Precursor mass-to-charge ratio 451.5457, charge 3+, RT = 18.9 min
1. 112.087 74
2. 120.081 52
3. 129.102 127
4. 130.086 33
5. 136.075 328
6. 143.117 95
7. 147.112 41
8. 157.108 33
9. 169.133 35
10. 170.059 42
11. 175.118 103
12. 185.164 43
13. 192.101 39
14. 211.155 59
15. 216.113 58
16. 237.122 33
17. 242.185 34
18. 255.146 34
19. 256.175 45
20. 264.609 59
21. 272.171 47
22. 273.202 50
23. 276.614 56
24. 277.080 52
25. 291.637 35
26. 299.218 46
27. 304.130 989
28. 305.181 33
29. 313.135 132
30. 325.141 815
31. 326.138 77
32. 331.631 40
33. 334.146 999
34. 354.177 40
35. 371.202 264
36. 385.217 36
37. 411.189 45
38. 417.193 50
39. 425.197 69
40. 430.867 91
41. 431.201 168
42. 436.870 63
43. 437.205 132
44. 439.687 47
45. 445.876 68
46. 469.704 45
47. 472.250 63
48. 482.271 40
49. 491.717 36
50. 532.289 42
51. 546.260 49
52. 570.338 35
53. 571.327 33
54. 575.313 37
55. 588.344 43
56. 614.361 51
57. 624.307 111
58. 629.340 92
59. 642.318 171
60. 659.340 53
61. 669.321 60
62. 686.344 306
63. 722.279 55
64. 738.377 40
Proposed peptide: RVDTVDPPYPR with a calcium ion in place of two protons (+37.947 Da) (unlocalised)
Match confidence: 0.75
Alternatives: none
Annotation:
136.075  Imm-Y
371.202  b3
175.118  y1
629.340  y5
112.087  Imm-R-NH3
472.250  b4
120.081  b2-NH3^2+
272.171  y2
256.175  b2
532.289  y4
354.177  b3-NH3
491.717  y8^2+
255.146  y2-NH3
157.108  y1-H2O

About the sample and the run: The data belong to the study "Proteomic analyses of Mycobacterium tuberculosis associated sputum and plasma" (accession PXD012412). Organisms in this study: Mycobacterium tuberculosis and Homo sapiens. Proteins digested by filter-aided sample preparation (FASP) with trypsin; shotgun LC-MS/MS on an Ultimate 3000 nano-LC coupled to a Q Exactive mass spectrometer, data-dependent acquisition. Conditions of this sample: material: blood plasma; extract: FASP tryptic digest. Enzyme: trypsin. How were the spectra acquired? On Q Exactive, using HCD.